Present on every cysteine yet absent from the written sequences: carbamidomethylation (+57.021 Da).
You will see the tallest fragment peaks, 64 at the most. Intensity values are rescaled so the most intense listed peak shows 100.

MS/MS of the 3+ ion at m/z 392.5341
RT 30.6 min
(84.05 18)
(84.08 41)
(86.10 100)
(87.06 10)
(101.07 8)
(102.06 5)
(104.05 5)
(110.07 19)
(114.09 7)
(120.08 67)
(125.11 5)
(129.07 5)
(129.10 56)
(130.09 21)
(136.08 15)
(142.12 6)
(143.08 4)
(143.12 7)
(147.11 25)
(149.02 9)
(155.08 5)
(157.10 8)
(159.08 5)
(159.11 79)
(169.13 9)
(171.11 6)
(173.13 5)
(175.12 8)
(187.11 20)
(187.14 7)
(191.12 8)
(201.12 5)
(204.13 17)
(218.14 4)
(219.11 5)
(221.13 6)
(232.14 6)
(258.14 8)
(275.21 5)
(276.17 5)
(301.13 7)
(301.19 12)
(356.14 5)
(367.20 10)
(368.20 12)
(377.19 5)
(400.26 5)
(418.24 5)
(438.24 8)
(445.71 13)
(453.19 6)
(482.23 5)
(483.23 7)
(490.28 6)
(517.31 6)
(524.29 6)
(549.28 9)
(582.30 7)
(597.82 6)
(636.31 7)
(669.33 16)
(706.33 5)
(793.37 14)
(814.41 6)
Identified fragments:
a2: 159.11
y1-H2O: 129.10
immonium K-NH3: 84.08
y1: 147.11
y1-NH3: 130.09
b2: 187.11
immonium H: 110.07
immonium Q-NH3: 84.05
immonium Y: 136.08
y6: 793.37
y7²⁺: 445.71
y3: 438.24
y2-NH3: 258.14
immonium Q: 101.07
internal PSMH: 453.19
internal SMH: 356.14
y5: 706.33
immonium M: 104.05
Sequences that fit: {"SVVPSMHYQK": "very high"}
Calculated mass: 1174.5805 Da | Bonds covered: 6 of 9 | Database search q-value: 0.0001 | Protein: Carnitine O-palmitoyltransferase 2, mitochondrial (CPT2, A0A671UYL3) | Location: 48-57 | Species: Sparus aurata | Residues whose order the peaks leave open: S1-V2, M6-H7, Y8-Q9

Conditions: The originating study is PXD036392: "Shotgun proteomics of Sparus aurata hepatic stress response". Species sampled: Sparus aurata. Digestion was done with trypsin. These spectra were measured on Q Exactive.